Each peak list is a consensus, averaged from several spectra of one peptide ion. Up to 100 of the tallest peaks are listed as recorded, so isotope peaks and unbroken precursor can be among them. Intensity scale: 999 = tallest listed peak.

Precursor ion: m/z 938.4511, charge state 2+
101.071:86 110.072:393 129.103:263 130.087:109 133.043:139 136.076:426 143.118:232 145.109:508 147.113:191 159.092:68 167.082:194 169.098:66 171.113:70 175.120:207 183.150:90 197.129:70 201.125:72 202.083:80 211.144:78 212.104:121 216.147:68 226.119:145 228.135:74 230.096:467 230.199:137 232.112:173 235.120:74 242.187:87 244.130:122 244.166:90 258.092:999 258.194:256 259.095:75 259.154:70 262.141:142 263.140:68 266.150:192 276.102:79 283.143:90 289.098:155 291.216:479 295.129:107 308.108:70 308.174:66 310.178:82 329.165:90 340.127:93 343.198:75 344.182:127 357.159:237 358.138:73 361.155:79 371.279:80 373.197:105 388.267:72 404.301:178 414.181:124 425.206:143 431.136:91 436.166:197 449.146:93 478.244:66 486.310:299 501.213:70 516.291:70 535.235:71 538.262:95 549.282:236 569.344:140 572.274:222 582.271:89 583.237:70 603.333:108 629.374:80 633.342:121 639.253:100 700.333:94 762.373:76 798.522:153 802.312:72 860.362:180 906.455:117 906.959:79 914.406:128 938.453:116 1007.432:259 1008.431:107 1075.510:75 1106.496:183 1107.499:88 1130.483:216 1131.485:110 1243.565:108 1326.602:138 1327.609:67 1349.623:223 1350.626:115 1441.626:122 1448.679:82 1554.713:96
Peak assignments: 133.043 (imm C(cam)) | 136.076 (imm Y) | 145.109 (cleaved tag) | 175.120 (y1) | 230.199 (a1) | 258.194 (b1) | 371.279 (b2) | 486.310 (b3) | 549.282 (y4) | 569.344 (b4-CH4SO) | 633.342 (b4) | 906.455 (p-CH4SO 2+) | 906.959 (p-CH4SO 2+ M+1) | 914.406 (y7) | 938.453 (p 2+) | 1130.483 (y9) | 1131.485 (y9 M+1) | 1243.565 (y10) | 1326.602 (y11-CH4SO) | 1327.609 (y11-CH4SO M+1) | 1441.626 (y12-CH4SO) | 1554.713 (y13-CH4SO)
First choice: [iTRAQ4plex]-IIDM[Oxidation]LSEYSDITC[Carbamidomethyl]R
Confidence: 99%
Modifications: an iTRAQ 4-plex tag on the N-terminus, oxidation on M4 and carbamidomethylation on C13 | Theoretical neutral mass: 1874.8876 Da | Bond coverage: 8 of 13 | Protein: Adenylosuccinate synthetase (Adss, Q8IDF6) | Residues the ladder does not order: S6-E7, Y8-D10, I11-C13

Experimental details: organism=Plasmodium falciparum. Precursors were fragmented using HCD.